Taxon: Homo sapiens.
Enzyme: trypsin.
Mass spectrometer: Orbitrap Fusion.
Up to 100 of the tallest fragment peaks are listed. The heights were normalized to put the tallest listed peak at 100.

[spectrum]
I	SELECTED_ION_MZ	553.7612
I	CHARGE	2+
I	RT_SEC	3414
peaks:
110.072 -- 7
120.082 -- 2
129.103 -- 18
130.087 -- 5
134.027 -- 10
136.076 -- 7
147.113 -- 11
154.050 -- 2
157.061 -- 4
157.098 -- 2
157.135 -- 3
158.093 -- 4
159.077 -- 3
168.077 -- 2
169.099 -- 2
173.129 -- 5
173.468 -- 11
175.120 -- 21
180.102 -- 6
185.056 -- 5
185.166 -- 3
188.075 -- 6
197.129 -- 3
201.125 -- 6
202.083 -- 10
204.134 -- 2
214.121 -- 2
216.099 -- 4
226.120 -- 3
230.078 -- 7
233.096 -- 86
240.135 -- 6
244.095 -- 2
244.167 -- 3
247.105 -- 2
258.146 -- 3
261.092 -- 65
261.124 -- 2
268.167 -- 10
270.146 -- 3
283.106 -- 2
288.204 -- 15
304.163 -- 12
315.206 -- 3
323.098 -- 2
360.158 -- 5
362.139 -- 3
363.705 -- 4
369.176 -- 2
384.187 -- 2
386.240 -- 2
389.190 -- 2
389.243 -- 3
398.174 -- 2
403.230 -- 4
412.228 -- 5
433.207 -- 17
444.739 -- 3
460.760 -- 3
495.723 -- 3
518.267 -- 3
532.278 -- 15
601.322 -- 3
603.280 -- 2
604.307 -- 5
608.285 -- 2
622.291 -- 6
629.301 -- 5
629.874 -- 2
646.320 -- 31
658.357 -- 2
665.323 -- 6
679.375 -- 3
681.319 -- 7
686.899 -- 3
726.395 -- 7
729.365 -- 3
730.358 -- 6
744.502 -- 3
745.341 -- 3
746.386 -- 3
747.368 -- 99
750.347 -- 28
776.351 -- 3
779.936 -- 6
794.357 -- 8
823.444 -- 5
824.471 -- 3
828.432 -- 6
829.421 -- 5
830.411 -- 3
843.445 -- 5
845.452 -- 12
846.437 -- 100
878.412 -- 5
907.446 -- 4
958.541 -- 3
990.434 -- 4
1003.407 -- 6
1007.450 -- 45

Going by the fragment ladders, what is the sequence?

Converting the precursor at m/z 553.7612 (2+) to neutral mass gives 1105.508 Da.

y ions read from the C-terminal end; the starting point is water plus a proton (19.018):
y1 175.120: +156.102 = R
y2 304.163: +129.043 = E
y3 433.207: +129.044 = E
y4 532.278: +99.071 = V
y5 646.320: +114.042 = N
y6 747.368: +101.048 = T
y7 846.437: +99.069 = V
y8 1007.450: +161.013 = C(+58.01)
Whole peptide (MH+) minus the last y ion: 99.07 = V

Reading the b ions from the N-terminus, with a proton (1.007) as the start:
b2 261.092: +260.085 = a mass that would fit C(+58.01) + V, or E + M
b3 360.158: +99.066 = V

The sequence assigned to this spectrum is VC(cm)VTNVEER, and its computed mass is 1105.507 Da.

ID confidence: very high
Annotated peaks: 846.44 = y7+, 747.37 = y6+, 233.10 = a2+, 261.09 = b2+, 1007.45 = y8+, 646.32 = y5+, 175.12 = y1+, 433.21 = y3+, 532.28 = y4+, 304.16 = y2+, 828.43 = y7-H2O+, 201.13 = VT internal, 173.13 = VT-CO internal, 360.16 = b3+, 158.09 = y1-NH3+, 216.10 = TN internal, 990.43 = y8-NH3+, 362.14 = C(cm)VT internal, 214.12 = NV internal